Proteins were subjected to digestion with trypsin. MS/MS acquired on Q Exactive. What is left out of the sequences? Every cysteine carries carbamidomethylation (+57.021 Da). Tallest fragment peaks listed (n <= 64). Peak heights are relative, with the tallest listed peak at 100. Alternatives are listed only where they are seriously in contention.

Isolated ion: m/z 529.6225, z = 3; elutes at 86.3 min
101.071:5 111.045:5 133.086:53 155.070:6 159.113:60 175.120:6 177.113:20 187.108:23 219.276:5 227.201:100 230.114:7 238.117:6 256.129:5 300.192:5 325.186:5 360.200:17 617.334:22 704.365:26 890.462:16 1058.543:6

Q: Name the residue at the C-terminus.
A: R, that is, arginine.

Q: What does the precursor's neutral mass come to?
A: First m/z − 1.00728, then × 3: 1585.846 Da.

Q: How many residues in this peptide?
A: Residue count: 16.

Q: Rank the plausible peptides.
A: SVLTQPASVSGSLGQR
Estimated confidence: 0.99

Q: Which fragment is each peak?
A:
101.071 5 imm. Q
111.045 5 ?
133.086 53 ?
155.070 6 ?
159.113 60 a(2)
175.120 6 y(1)
177.113 20 ?
187.108 23 b(2)
219.276 5 ?
227.201 100 ?
230.114 7 int TQ
238.117 6 int PAS-H2O
256.129 5 int PAS
300.192 5 b(3)
325.186 5 ?
360.200 17 y(3)
617.334 22 y(6)
704.365 26 y(7)
890.462 16 y(9)
1058.543 6 y(11)